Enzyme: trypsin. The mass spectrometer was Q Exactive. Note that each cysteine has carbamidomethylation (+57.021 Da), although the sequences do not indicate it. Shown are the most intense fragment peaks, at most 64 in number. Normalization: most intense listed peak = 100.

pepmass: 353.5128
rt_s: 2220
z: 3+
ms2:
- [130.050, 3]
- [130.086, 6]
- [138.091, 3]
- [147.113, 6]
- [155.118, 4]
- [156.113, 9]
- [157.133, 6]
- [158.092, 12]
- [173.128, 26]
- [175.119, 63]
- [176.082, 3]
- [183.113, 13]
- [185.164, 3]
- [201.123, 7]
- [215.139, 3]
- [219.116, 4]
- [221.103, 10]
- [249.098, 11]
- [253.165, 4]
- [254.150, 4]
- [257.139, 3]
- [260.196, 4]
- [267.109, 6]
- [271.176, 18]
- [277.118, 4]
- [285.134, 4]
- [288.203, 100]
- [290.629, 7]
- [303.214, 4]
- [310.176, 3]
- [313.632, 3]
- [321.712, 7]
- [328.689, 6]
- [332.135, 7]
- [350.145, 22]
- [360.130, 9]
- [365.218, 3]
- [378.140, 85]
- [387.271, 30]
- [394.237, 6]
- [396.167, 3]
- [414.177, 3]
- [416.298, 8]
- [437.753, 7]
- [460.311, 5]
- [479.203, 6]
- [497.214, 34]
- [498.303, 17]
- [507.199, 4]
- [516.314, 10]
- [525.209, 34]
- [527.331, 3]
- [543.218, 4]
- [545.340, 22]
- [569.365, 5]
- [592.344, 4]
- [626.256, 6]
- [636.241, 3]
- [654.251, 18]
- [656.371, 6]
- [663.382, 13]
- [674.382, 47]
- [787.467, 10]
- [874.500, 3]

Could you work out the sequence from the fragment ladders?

Precursor at m/z 353.5128 and 3+, hence neutral mass 1057.517 Da.

The y ladder begins at 19.018 (water plus a proton) and is read from the C-terminus:
y1 175.119: +156.101 = R
y2 288.203: +113.084 = L/I
y3 387.271: +99.068 = V
y4 516.314: +129.043 = E
y5 663.382: +147.068 = F
From the last y ion to the intact peptide (MH+): 395.14 = a gap that this step does not resolve

These steps get as far as [395.14]FEVLR, leaving the gaps open. Leu and Ile weigh the same, so both are written L.

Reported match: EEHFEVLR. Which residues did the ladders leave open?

- EEH: calculated 395.144, observed 395.14
Total: 1057.519 Da calculated, 1057.517 Da from the precursor.

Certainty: very likely
Peak labels: 158.092 is y1-NH3 | 175.119 is y1 | 249.098 is int(EH-H2O) | 257.139 is int(HF-CO) | 267.109 is int(EH) | 271.176 is y2-NH3 | 277.118 is int(FE) | 285.134 is int(HF) | 288.203 is y2 | 378.140 is b3-H2O | 387.271 is y3 | 396.167 is int(EHF-H2O) | 414.177 is int(EHF) | 498.303 is y4-H2O | 516.314 is y4 | 525.209 is b4-H2O | 543.218 is b4 | 654.251 is b5-H2O | 663.382 is y5